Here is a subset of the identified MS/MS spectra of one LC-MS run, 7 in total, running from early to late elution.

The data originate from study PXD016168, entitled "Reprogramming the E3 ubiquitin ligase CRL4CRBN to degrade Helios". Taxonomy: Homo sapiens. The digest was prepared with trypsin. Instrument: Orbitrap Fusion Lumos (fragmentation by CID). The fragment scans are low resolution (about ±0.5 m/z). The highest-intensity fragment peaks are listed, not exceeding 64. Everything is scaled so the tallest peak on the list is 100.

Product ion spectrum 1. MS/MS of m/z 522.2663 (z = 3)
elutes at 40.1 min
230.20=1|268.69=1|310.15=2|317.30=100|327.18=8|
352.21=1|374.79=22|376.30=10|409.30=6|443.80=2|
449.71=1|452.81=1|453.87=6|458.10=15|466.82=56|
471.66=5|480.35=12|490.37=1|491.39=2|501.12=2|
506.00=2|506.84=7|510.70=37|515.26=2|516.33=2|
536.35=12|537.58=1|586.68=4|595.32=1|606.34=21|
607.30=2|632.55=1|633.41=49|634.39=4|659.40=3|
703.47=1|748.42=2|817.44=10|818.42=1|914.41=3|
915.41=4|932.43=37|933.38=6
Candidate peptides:
1. (+229.16)-FNDPNDPC(+57.02)K(+229.16) 0.99
Chemical formula: C62[13C]8H107N15[15N]2O21S
Protein's organism: Homo sapiens
Order not shown by the fragments: F1-D3, P4-N5
Peak identities:
| m/z | ion |
|---|---|
| 376.30 | y_1+ |
| 536.35 | y_2+ |
| 633.41 | y_3+ |
| 317.30 | y_3++ |
| 748.42 | y_4+ |
| 374.79 | y_4++ |
| 480.35 | y_6++ |
| 606.34 | b_3+ |
| 817.44 | b_5+ |
| 409.30 | b_5++ |
| 932.43 | b_6+ |
| 466.82 | b_6++ |
| 914.41 | b_6-H2O+ |
| 915.41 | b_6-NH3+ |
| 458.10 | b_6-H2O++ or b_6-NH3++ |
| 607.30 | b_3+ isotope |
| 634.39 | y_3+ isotope |
| 818.42 | b_5+ isotope |
| 933.38 | b_6+ isotope |

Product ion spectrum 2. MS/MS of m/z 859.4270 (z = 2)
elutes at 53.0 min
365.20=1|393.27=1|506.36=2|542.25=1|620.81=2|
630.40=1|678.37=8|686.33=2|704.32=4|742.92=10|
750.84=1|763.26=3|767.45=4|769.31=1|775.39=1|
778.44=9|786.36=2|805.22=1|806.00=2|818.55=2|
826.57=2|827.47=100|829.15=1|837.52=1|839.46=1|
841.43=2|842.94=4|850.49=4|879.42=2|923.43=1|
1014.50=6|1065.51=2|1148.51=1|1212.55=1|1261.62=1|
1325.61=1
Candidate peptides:
1. (+229.16)-YLM(+15.99)GETQLC(+57.02)TTR 0.90
Chemical formula: C69[13C]4H121N18[15N]O24S2
Protein's organism: Homo sapiens
Order not shown by the fragments: Y1-T6, Q7-R12
Peak identities:
| m/z | ion |
|---|---|
| 778.44 | y_6+ |
| 850.49 | precursor-H2O++ |

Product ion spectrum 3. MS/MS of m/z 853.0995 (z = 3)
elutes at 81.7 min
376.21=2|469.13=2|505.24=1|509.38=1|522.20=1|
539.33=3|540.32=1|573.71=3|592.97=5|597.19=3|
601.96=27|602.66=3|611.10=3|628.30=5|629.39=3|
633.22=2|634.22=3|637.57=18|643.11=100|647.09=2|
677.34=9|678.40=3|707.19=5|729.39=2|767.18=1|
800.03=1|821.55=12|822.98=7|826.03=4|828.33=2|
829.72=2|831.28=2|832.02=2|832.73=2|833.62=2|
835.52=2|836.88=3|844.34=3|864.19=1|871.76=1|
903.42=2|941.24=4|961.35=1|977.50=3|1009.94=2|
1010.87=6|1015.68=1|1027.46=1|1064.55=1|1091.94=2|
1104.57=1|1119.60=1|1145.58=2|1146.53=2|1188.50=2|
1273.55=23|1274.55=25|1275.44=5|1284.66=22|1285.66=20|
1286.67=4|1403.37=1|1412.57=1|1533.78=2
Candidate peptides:
1. (+229.16)-ATQM(+15.99)PEGGQGAPPM(+15.99)YQLYK(+229.16) 0.90
Chemical formula: C107[13C]8H179N25[15N]2O34S2
Protein's organism: Homo sapiens
Order not shown by the fragments: A1-M4, P5-Q9, P12-L17
Peak identities:
| m/z | ion |
|---|---|
| 376.21 | y_1+ |
| 539.33 | y_2+ |
| 1284.66 | y_8+ |
| 643.11 | y_8++ |
| 707.19 | y_10++ |
| 941.24 | y_15++ |
| 677.34 | b_4+ |
| 1145.58 | b_9+ |
| 601.96 | b_10++ |
| 1273.55 | b_11+ |
| 637.57 | b_11++ |
| 1009.94 | b_17++ |
| 592.97 | b_10-H2O++ |
| 628.30 | b_11-H2O++ |
| 540.32 | y_2+ isotope |
| 1285.66 | y_8+ isotope |

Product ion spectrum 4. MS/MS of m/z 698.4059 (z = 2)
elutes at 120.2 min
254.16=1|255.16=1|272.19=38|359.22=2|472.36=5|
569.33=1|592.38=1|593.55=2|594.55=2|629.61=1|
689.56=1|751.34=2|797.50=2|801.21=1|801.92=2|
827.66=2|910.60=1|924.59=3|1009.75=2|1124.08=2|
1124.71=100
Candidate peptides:
1. (+229.16)-EIPEVLVDPR 0.99
Chemical formula: C60[13C]4H107N14[15N]O19
Protein's organism: Homo sapiens
Order not shown by the fragments: P3-V5, V7-D8, P9-R10
Peak identities:
| m/z | ion |
|---|---|
| 272.19 | y_2+ |
| 924.59 | y_8+ |
| 359.22 | b_1+ |
| 472.36 | b_2+ |
| 797.50 | b_5+ |
| 910.60 | b_6+ |
| 1124.71 | b_8+ |

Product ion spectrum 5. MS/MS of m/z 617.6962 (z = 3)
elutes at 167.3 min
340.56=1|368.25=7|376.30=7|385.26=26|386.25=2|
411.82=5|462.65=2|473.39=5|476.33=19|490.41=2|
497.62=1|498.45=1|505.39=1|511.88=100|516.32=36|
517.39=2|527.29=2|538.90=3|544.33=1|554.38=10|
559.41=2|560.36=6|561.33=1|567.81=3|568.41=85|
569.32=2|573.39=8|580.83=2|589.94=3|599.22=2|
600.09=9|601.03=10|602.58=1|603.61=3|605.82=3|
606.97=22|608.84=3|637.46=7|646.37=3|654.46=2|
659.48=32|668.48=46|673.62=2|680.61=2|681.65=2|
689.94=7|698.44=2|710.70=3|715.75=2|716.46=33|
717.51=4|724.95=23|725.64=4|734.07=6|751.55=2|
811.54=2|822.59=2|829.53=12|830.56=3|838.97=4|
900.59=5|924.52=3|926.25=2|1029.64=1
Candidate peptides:
1. (+229.16)-LHSLAAEALVTMPIR 0.99
Chemical formula: C80[13C]4H144N21[15N]O22S
Protein's organism: Homo sapiens
Order not shown by the fragments: L1-L4, V10-T11, P13-I14
Peak identities:
| m/z | ion |
|---|---|
| 385.26 | y_3+ |
| 516.32 | y_4+ |
| 716.46 | y_6+ |
| 829.53 | y_7+ |
| 900.59 | y_8+ |
| 1029.64 | y_9+ |
| 680.61 | b_4+ |
| 376.30 | b_5++ |
| 411.82 | b_6++ |
| 476.33 | b_7++ |
| 511.88 | b_8++ |
| 568.41 | b_9++ |
| 668.48 | b_11++ |
| 734.07 | b_12++ |
| 838.97 | b_14++ |
| 368.25 | y_3-NH3+ |
| 559.41 | b_9-H2O++ |
| 659.48 | b_11-H2O++ |
| 724.95 | b_12-H2O++ |
| 386.25 | y_3+ isotope |
| 517.39 | y_4+ isotope |
| 717.51 | y_6+ isotope |
| 830.56 | y_7+ isotope |

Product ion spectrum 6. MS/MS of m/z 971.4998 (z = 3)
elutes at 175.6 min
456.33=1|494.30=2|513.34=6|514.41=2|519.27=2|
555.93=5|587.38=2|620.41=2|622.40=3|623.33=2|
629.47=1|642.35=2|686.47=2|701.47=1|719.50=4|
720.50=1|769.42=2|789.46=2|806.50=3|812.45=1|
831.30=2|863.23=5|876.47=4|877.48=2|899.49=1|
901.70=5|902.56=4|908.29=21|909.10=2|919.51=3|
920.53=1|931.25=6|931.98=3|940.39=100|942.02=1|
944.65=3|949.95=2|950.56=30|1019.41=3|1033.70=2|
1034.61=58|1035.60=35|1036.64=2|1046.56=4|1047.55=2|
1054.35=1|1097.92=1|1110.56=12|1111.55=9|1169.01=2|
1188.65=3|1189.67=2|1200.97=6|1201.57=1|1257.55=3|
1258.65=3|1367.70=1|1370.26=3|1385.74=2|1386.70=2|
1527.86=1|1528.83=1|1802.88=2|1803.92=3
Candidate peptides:
1. (+229.16)-AAFTVSLDPGPLEQFPHSM(+15.99)EPQLR 0.99
Chemical formula: C128[13C]4H203N32[15N]O39S
Protein's organism: Homo sapiens
Order not shown by the fragments: A1-T4, P9-G10, P11-E13, P21-R24
Peak identities:
| m/z | ion |
|---|---|
| 513.34 | y_4+ |
| 642.35 | y_5+ |
| 789.46 | y_6+ |
| 876.47 | y_7+ |
| 1110.56 | y_9+ |
| 555.93 | y_9++ |
| 1257.55 | y_10+ |
| 863.23 | y_14++ |
| 940.39 | y_16++ |
| 620.41 | b_4+ |
| 719.50 | b_5+ |
| 806.50 | b_6+ |
| 919.51 | b_7+ |
| 1034.61 | b_8+ |
| 1188.65 | b_10+ |
| 1527.86 | b_13+ |
| 950.56 | b_16++ |
| 514.41 | y_4+ isotope |
| 720.50 | b_5+ isotope |
| 877.48 | y_7+ isotope |
| 920.53 | b_7+ isotope |
| 1035.60 | b_8+ isotope |
| 1111.55 | y_9+ isotope |
| 1189.67 | b_10+ isotope |
| 1258.65 | y_10+ isotope |
| 1528.83 | b_13+ isotope |

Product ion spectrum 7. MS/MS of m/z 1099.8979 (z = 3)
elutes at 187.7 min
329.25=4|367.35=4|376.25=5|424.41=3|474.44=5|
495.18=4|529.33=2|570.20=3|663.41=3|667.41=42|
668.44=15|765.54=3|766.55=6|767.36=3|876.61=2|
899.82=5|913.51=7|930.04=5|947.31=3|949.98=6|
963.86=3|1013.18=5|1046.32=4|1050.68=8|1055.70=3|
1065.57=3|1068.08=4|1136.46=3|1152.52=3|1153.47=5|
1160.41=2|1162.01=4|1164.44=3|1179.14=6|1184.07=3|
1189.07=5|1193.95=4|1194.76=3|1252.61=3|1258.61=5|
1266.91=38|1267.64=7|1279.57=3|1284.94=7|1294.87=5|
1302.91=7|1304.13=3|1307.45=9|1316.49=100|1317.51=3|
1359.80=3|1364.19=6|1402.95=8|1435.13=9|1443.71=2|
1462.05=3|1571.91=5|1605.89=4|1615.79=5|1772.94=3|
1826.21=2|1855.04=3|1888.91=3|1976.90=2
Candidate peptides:
1. (+229.16)-TYPVQEYFLEDC(+57.02)IQMTHFVPPPK(+229.16) 0.90
Chemical formula: C148[13C]8H231N31[15N]2O41S2
Protein's organism: Homo sapiens
Order not shown by the fragments: T1-Y2, P3-T16
Peak identities:
| m/z | ion |
|---|---|
| 376.25 | y_1+ |
| 570.20 | y_3+ |
| 667.41 | y_4+ |
| 766.55 | y_5+ |
| 913.51 | y_6+ |
| 1050.68 | y_7+ |
| 1402.95 | y_21++ |
| 1266.91 | b_18++ |
| 1316.49 | b_19++ |
| 1307.45 | b_19-H2O++ |
| 668.44 | y_4+ isotope |
| 767.36 | y_5+ isotope |